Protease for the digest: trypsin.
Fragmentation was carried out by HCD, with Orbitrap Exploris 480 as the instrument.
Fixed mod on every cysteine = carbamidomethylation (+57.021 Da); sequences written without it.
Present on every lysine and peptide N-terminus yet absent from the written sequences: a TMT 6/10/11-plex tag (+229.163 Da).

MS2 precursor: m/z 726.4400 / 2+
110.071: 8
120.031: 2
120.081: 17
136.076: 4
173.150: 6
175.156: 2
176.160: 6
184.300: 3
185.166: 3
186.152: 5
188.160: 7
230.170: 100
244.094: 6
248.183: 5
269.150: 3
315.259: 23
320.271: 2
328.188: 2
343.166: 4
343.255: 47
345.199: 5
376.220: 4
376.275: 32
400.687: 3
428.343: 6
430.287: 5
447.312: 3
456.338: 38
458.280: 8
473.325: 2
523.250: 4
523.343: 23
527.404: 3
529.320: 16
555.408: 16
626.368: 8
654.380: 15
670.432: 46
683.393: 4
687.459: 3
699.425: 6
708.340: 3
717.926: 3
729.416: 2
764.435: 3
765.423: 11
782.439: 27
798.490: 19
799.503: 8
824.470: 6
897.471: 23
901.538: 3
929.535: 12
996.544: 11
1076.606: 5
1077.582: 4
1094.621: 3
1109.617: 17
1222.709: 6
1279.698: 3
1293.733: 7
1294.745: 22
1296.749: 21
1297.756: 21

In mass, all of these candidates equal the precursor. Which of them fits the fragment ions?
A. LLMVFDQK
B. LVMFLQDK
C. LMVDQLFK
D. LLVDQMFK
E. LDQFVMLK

Pick D, LLVDQMFK. In terms of matched b and y ions, the counts are 6 for A, 4 for B, 6 for C, 14 for D and 5 for E.

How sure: high
Matched peaks:
y1	376.275
y2	523.343
y3	654.380
y4	782.439
y5	897.471
y6	996.544
y7	1109.617
b1	343.255
b2	456.338
b3	555.408
b4	670.432
b5	798.490
b6	929.535
b7	1076.606
y4-H2O	764.435
y4-NH3	765.423
a1	315.259
a2	428.343
a3	527.404
a6	901.538
precursor-NH3 2+	717.926
int(DQ)	244.094
int(LVD)	328.188
F immonium	120.081
tag ion	230.170